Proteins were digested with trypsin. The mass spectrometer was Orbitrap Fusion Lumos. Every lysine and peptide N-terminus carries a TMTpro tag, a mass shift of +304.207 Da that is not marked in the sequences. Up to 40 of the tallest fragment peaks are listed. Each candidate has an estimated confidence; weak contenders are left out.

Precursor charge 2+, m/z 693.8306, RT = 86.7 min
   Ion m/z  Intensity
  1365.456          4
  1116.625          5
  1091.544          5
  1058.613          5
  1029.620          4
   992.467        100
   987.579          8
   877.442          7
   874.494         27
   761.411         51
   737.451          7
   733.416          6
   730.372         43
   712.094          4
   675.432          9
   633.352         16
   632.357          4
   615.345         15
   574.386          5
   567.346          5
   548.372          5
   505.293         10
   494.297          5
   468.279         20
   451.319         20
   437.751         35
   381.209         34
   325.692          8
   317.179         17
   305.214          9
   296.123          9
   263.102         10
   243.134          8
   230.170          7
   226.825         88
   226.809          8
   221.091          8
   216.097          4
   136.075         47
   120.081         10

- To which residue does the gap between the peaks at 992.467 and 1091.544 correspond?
  Difference 99.077, in line with valine (V) (residue mass 99.068).

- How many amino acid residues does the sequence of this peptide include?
  Number of residues: 9.

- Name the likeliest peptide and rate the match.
  * YFDFDVYGG	99%

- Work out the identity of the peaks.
  296.123 (y3), 468.279 (b1), 615.345 (b2), 730.372 (b3), 877.442 (b4), 992.467 (b5), 1091.544 (b6), 120.081 (immonium F), 136.075 (immonium Y), 305.214 (intact tag)

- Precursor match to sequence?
  The calculated m/z is 693.8305, so the error is +0.2 ppm.

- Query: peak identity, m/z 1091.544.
  Peak m/z 1091.544 -> b6: the first 6 residues (YFDFDV), charge 1+.

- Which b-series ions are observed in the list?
  b1, b2, b3, b4, b5 and b6.